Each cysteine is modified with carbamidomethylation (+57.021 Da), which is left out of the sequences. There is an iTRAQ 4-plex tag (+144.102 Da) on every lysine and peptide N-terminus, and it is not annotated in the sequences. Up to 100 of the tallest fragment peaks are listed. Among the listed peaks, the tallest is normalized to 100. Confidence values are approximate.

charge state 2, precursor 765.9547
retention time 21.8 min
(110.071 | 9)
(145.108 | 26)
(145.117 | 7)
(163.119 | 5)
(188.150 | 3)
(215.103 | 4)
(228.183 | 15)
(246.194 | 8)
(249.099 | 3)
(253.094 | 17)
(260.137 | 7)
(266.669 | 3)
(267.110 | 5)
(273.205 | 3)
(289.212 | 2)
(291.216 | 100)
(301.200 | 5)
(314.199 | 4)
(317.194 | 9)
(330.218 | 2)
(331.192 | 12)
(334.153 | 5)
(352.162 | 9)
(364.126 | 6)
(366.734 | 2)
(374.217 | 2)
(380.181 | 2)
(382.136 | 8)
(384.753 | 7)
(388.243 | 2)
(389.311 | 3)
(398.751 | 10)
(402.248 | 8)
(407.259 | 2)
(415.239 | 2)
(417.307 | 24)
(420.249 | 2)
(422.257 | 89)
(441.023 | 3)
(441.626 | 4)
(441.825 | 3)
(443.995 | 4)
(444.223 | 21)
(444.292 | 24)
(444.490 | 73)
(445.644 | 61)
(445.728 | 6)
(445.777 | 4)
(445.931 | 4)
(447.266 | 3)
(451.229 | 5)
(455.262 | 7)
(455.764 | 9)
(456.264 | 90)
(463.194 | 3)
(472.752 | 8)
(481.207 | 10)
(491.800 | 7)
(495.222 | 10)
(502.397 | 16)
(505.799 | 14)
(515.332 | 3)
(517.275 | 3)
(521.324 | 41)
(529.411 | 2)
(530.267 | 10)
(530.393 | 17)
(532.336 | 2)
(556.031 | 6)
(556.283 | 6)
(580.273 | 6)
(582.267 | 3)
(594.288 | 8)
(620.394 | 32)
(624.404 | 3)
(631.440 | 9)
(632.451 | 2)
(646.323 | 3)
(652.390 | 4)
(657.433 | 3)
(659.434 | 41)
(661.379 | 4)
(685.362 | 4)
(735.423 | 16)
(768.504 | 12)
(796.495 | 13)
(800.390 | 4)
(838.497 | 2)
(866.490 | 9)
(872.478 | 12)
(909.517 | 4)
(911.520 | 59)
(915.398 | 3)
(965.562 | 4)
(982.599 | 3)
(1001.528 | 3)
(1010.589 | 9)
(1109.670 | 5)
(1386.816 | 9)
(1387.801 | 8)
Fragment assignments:
291.22,y1
422.26,y2
521.32,y3
620.39,y4
735.42,y5
872.48,y6
1001.53,y7
417.31,b1
530.39,b2
659.43,b3
796.50,b4
398.75,b4^2
911.52,b5
456.26,b5^2
1010.59,b6
505.80,b6^2
273.21,y1-18
389.31,a1
502.40,a2
631.44,a3
768.50,a4
982.60,a6
215.10,int(DV)
249.10,int(EH-18)
253.09,int(HD)
267.11,int(EH)
352.16,int(HDV)
364.13,int(EHD-18)
382.14,int(EHD)
451.23,int(HDVV)
481.21,int(EHDV)
495.22,int(IEHD)
110.07,imm H
Sequence: KIEHDVVMK [near certain, 99%]
PTMs: only the fixed ones
Formula: C60[13C]9H119N16[15N]3O17S
Precursor error: -1.1 ppm
Explained intensity: 58%
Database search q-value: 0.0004
Protein: Leydig cell tumor 10 kDa protein homolog (C19orf53, Q9UNZ5)
Taxon: Homo sapiens
Neutral mass: 1529.895 Da
Order not fixed by the main ion series: none

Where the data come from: Sample origin: Homo sapiens. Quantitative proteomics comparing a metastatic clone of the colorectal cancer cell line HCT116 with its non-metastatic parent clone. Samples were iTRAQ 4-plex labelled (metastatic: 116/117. Recorded for this sample: strain: HCT116; material: cells; health: colorectal cancer; itraq mix: metastatic clone (116, 117) vs non-metastatic parent clone (114, 115). Proteolysis was carried out with trypsin. The measurements were made on LTQ Orbitrap Velos.